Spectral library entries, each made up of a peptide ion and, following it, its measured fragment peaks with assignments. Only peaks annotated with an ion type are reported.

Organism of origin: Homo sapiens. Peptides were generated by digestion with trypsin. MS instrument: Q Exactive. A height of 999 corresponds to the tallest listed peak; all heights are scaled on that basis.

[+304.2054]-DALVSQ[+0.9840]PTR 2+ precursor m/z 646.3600
112.09 100 imm. R-17
158.09 129 y_1-17
171.11 93 internal-PT-28
175.12 681 y_1
199.11 156 internal-PT
259.14 164 y_2-17
305.21 124 cleaved tag
356.19 596 y_3-17
373.22 914 y_3
420.24 999 b_1
463.28 73 a_2
491.27 490 b_2
576.36 152 a_3
589.29 229 y_5
604.36 488 b_3
637.35 67 p-18^2
688.36 233 y_6
703.43 230 b_4
772.45 138 b_5-18
790.45 102 b_5
801.45 189 y_7
872.48 824 y_8
901.49 86 b_6-18
919.50 118 b_6
Probability: 0.99

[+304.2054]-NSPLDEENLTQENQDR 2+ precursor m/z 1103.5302
112.09 78 imm. R-17
158.09 92 y_1-17
175.12 686 y_1
290.15 53 y_2
305.21 104 cleaved tag
326.17 52 internal-PLD
391.26 126 a_1
419.25 999 b_1
478.29 316 a_2
488.27 253 b_2-18
506.28 393 b_2
515.22 99 y_4-17
532.25 273 y_4
661.29 98 y_5
688.42 58 a_4
716.41 57 b_4
789.34 69 y_6
831.45 304 b_5
890.40 157 y_7
960.49 71 b_6
1003.48 91 y_8
1095.03 118 p-17^2
1117.52 141 y_9
1203.57 70 b_8
1246.57 82 y_10
1357.59 56 y_11-18
1375.61 265 y_11
1490.63 91 y_12
1700.78 228 y_14
1787.78 91 y_15
1788.82 97 b_13
Probability: 0.99

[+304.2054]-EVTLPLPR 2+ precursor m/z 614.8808
158.09 246 y_1-17
175.12 793 y_1
255.15 999 y_2-17
272.17 391 y_2
305.21 771 cleaved tag
434.25 977 b_1
482.31 521 y_4
533.32 324 b_2
634.37 236 b_3
696.44 281 y_6
747.45 370 b_4
795.52 438 y_7
Probability: 0.98

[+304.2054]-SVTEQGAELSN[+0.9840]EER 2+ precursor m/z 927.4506
158.09 206 y_1-17
175.12 851 y_1
304.16 599 y_2
305.21 279 cleaved tag
392.24 548 b_1
415.19 159 y_3-18
433.21 999 y_3
473.30 147 b_2-18
548.23 239 y_4
592.35 122 b_3
721.39 260 b_4
748.35 197 y_6
849.46 143 b_5
1005.44 204 y_9
1106.56 123 b_8
1363.60 151 y_12
Probability: 0.99